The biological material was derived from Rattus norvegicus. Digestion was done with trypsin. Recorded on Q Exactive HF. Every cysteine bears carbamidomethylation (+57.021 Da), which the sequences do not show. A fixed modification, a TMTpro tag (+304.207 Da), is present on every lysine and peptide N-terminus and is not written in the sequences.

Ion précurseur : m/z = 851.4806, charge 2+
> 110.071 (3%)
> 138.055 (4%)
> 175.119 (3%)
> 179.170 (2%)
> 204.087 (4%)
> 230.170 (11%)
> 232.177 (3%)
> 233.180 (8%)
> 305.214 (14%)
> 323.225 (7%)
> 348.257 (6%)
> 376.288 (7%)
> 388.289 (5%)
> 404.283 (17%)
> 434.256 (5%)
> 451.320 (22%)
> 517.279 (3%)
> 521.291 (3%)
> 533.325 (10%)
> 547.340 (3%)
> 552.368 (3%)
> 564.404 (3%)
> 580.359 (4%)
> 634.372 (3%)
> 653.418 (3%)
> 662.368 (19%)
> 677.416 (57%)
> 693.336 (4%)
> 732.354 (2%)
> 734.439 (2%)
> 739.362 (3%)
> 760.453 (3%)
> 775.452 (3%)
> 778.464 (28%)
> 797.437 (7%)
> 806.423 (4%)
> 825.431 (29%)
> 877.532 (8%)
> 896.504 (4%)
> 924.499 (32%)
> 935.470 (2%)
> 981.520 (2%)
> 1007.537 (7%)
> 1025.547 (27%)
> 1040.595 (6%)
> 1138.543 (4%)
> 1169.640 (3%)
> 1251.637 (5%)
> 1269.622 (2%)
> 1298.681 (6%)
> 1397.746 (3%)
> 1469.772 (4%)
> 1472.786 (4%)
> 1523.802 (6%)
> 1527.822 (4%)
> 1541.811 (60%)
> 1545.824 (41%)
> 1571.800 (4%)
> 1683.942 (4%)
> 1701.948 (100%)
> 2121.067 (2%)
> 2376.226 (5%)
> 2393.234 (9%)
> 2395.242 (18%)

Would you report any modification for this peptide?
No, nothing to report.

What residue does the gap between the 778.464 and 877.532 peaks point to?
The peaks are 99.068 apart, matching valine (V) with residue mass 99.068.

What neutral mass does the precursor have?
The neutral mass is 1700.947 Da, from (m/z − 1.00728) × 2.

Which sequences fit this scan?
VEEYVTPEK, 99%

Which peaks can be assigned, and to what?
whole tag (305.21) | a1+ (376.29) | b1+ (404.28) | y1+ (451.32) | b2+ (533.33) | y2+ (580.36) | a3+ (634.37) | b3+ (662.37) | y3+ (677.42) | y4-H2O+ (760.45) | y4+ (778.46) | a4+ (797.44) | b4+ (825.43) | y5+ (877.53) | a5+ (896.50) | b5+ (924.50) | b6-H2O+ (1007.54) | b6+ (1025.55) | y6+ (1040.60) | y7+ (1169.64) | b8+ (1251.64) | y8+ (1298.68) | precursor+ (1701.95)

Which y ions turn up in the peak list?
y1, y2, y3, y4, y5, y6, y7 and y8.

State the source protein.
Lipoyl synthase, mitochondrial (Lias, Q5XIH4), residues 318 to 326.